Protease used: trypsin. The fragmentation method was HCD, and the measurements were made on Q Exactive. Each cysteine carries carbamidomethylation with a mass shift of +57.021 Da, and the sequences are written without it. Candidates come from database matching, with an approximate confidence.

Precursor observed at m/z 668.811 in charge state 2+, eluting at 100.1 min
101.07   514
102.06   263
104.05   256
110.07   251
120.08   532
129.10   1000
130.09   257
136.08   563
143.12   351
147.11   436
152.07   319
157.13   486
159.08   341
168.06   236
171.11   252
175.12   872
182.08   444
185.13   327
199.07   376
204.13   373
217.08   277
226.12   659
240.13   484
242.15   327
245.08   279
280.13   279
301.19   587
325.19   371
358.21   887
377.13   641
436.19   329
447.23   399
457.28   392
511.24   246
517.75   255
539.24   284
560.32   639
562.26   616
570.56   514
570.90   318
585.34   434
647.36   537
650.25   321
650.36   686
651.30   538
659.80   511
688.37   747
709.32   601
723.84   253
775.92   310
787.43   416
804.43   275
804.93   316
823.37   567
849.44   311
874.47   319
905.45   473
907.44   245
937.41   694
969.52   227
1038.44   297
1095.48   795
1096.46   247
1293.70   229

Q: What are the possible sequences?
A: GALGTNNFDANSR
How sure: highly likely

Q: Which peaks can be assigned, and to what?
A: [(101.07, "a2"), (120.08, "immonium F"), (175.12, "y1"), (242.15, "b3"), (447.23, "y4"), (539.24, "y10-H2O²⁺"), (562.26, "y5"), (659.80, "parent-H2O²⁺"), (709.32, "y6"), (823.37, "y7"), (937.41, "y8"), (1038.44, "y9"), (1095.48, "y10")]

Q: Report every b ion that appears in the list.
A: b3.

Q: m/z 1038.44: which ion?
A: That peak, m/z 1038.44, is y9: the last 9 residues (TNNFDANSR), charge 1+.

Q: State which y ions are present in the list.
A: y1, y4, y5, y6, y7, y8, y9 and y10.